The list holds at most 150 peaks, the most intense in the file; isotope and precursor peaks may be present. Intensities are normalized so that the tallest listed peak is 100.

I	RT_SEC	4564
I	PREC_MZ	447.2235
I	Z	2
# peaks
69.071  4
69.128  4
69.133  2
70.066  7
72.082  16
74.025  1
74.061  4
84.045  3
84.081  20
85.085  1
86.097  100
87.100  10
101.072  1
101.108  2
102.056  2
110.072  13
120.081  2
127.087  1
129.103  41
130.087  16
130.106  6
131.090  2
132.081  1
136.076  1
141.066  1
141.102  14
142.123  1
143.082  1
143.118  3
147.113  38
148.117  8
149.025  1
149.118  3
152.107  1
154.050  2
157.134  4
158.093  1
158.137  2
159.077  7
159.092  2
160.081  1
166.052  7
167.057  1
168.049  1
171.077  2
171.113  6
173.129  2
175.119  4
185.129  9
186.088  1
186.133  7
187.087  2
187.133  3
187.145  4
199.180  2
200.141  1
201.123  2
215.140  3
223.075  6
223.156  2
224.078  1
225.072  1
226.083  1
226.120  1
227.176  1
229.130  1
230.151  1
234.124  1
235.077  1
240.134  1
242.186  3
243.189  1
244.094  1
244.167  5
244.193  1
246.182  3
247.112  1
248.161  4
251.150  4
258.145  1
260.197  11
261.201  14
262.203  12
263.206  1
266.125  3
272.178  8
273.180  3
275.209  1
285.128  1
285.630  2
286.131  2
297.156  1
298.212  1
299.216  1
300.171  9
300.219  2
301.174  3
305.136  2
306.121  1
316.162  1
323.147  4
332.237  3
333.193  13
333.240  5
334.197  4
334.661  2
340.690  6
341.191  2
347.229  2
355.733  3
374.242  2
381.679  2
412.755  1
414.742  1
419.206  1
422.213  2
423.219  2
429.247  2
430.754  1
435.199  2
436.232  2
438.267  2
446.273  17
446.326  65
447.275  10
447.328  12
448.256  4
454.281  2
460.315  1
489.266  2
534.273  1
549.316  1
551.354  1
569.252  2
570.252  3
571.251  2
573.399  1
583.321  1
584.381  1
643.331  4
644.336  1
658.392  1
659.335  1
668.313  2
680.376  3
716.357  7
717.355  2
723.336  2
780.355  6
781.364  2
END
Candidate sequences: {"IGSM[Oxidation]DNIK": "99%"}
Modifications: oxidation on M4
Molecular formula: C36H64N10O14S
Theoretical neutral mass: 892.4324 Da
Error: +0.0 ppm
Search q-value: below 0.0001
Protein's organism: Danio rerio
Order not fixed by the main ion series: none
Identified fragments:
84.081 → immonium K-NH3
85.085 → immonium K-NH3 iso1
86.097 → immonium L/I
87.100 → immonium L/I iso1
101.108 → immonium K
129.103 → y1-H2O
130.087 → y1-NH3
130.106 → y1-H2O iso1
131.090 → y1-NH3 iso1
143.118 → a2
147.113 → y1
148.117 → y1 iso1
171.113 → b2
230.151 → a3
240.134 → b3-H2O
242.186 → y2-H2O
258.145 → b3
260.197 → y2
374.242 → y3
381.679 → y7-H2O²⁺
489.266 → y4
570.252 → b6-CH4SO
571.251 → b6-CH4SO iso1
659.335 → y6-CH4SO
716.357 → y7-CH4SO
717.355 → y7-CH4SO iso1
723.336 → y6
780.355 → y7
781.364 → y7 iso1

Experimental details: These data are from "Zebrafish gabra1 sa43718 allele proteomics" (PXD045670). Species of origin: Danio rerio. Proteomics of whole brain homogenates from zebrafish larvae carrying the gabra1 sa43718 nonsense allele compared with wildtype siblings. Pools of nine brains per genotype with two biological replicates were analysed to find proteins with abnormal expression after loss of gabra1 function. The sample: material: whole brain homogenate. Peptides were generated by digestion with trypsin. Instrument = Q Exactive.